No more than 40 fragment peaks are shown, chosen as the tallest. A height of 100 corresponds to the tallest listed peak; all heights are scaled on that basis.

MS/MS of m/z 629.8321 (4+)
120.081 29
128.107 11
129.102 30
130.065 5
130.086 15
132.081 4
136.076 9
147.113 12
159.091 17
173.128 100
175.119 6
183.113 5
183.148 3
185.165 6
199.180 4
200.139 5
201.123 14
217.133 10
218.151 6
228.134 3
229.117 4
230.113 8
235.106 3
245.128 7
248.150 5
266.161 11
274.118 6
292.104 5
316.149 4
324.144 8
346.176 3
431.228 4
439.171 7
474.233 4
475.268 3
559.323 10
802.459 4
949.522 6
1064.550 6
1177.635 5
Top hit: SIDWHKPFTQVLDFSRPPFAK
How sure: secure, 99%
Other contenders: none close
Modified residues: none
Mass error: -0.8 ppm
Intensity explained: 84%
Backbone bonds with an ion: 10 of 20
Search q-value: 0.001
Order not fixed by the main ion series: S1-I2, W4-V11, S15-R16
Peak annotations:
120.081 imm F
129.102 y1-H2O
130.086 y1-NH3
147.113 y1
159.091 imm W
173.128 a2
183.113 y3²⁺
200.139 y2-H2O
201.123 b2
217.133 internal PF-CO
218.151 y2
228.134 internal QV
229.117 internal ID
230.113 internal TQ
235.106 internal FS
245.128 internal PF
266.161 internal HK
316.149 b3
324.144 internal WH
346.176 internal PFT
439.171 internal DWH
474.233 internal PFTQ
475.268 y8²⁺
559.323 y5
802.459 y7
949.522 y8
1064.550 y9
1177.635 y10

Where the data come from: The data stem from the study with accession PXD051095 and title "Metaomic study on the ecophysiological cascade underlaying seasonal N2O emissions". Sample conditions: organism: wastewater treatment plant microbial community; extract: total protein, tryptic peptides. The sample was digested using trypsin. Spectra were recorded on Q Exactive Plus using HCD fragmentation.